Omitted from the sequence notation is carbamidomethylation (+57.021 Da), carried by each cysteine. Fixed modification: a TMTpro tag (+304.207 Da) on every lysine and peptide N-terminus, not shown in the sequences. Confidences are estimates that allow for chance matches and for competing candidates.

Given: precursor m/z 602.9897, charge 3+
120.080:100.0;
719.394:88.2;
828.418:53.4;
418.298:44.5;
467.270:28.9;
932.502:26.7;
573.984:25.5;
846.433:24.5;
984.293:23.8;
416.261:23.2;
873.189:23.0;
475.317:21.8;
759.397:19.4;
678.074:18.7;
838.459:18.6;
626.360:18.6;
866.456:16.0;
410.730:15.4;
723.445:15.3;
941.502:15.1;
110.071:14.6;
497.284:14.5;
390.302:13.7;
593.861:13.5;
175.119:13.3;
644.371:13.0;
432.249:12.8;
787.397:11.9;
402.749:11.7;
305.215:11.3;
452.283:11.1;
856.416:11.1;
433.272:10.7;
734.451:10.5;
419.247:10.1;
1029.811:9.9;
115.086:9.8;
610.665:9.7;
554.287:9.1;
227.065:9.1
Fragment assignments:
175.12 → y1
416.26 → y3
644.37 → y5
759.40 → y6
828.42 → y7
941.50 → y8
418.30 → b1
475.32 → b2
719.39 → b4
866.46 → b5
626.36 → y5-H2O
390.30 → a1
838.46 → a5
120.08 → imm. F
305.22 → whole tag
Candidates, best first:
  IGEDFIS[Dehydrated]DLDQLR - 85%
  none of these - 15%
Calculated mass: 1805.9484 Da; Intensity explained: 55%; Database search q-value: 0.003; Protein match: Glycogen phosphorylase, muscle form (PYGM, P11217); Taxon: Homo sapiens

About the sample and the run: Sample source (organism): Homo sapiens. Experimental condition: run type: fraction series; material: spinal cord tissue; extract: high-pH reversed-phase peptide fraction; fraction: 62. Digestion protease: trypsin. Acquisition details: instrument Orbitrap Astral, fragmentation HCD.